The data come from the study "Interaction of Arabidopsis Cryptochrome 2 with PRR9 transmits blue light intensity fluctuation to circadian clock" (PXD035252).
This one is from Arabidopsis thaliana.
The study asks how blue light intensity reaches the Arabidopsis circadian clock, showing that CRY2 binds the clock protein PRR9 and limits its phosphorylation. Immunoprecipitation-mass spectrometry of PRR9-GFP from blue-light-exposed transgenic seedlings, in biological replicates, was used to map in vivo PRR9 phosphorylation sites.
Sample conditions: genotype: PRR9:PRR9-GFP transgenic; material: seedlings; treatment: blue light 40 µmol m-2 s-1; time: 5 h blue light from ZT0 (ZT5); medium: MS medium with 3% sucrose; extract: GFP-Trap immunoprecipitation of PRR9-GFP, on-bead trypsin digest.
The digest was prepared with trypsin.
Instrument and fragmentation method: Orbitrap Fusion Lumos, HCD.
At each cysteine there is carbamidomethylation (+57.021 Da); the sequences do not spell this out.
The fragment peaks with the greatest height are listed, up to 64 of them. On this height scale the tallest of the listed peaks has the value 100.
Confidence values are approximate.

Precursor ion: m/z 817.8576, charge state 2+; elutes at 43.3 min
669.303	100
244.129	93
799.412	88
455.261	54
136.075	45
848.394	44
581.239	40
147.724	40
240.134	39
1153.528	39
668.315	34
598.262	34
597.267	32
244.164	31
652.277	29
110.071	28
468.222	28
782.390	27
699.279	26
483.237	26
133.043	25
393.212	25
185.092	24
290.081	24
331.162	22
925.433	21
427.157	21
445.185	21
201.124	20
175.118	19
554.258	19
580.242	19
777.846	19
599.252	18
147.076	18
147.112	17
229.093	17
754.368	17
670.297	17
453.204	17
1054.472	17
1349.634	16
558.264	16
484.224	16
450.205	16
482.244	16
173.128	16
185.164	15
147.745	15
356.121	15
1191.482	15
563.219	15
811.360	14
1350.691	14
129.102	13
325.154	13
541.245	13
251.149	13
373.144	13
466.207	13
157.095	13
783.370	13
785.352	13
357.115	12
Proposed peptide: ISGYCEQTDIHSPQ (very high, 99%)
Chemical formula: C68H103N19O26S; Share of listed intensity explained: 28%; Cleavages seen: 7 of 13; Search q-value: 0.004; Neutral mass: 1633.701 Da
Ions assigned:
m/z 244.129: y2
m/z 136.075: imm(Y)
m/z 581.239: b5
m/z 240.134: b3-18
m/z 110.071: imm(H)
m/z 468.222: y4
m/z 133.043: imm(C(cam))
m/z 331.162: y3
m/z 925.433: y8
m/z 201.124: b2
m/z 599.252: y10-17^2
m/z 147.076: y1
m/z 1054.472: y9
m/z 450.205: y4-18
m/z 173.128: a2
m/z 563.219: b5-18